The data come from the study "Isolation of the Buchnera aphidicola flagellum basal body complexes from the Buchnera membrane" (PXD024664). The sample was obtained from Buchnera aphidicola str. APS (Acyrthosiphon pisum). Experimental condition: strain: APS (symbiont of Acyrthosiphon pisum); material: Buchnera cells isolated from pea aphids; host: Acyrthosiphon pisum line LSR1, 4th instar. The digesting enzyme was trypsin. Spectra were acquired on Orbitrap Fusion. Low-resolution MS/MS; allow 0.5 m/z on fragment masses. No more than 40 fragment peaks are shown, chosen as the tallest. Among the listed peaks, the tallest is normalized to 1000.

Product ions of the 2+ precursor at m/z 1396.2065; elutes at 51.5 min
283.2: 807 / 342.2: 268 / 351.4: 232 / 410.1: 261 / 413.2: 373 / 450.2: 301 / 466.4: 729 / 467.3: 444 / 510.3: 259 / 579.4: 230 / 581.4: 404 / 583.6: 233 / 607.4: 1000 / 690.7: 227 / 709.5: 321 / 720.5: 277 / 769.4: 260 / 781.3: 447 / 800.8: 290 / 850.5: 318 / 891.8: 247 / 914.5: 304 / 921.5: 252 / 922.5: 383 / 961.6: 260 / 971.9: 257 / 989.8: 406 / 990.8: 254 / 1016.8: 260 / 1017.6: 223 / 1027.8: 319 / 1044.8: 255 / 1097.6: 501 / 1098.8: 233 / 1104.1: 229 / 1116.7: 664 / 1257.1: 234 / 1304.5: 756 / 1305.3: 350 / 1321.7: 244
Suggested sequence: IAPGQLNNILGVNFQDNTTSLDSFGR
Estimated confidence: probable
Molecular formula: C121H191N35O41 | Calculated mass: 2790.3937 Da | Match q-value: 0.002 | From protein: Flagellar L-ring protein (flgH, P57425) | Precursor neutral mass: 2790.398 Da
Ions assigned:
450.2: b5-17
466.4: y4
581.4: y5
781.3: y7
921.5: b9
1016.8: b10-18
1017.6: b10-17
1097.6: y10
1098.8: y10 13C
1304.5: y24^2 or b13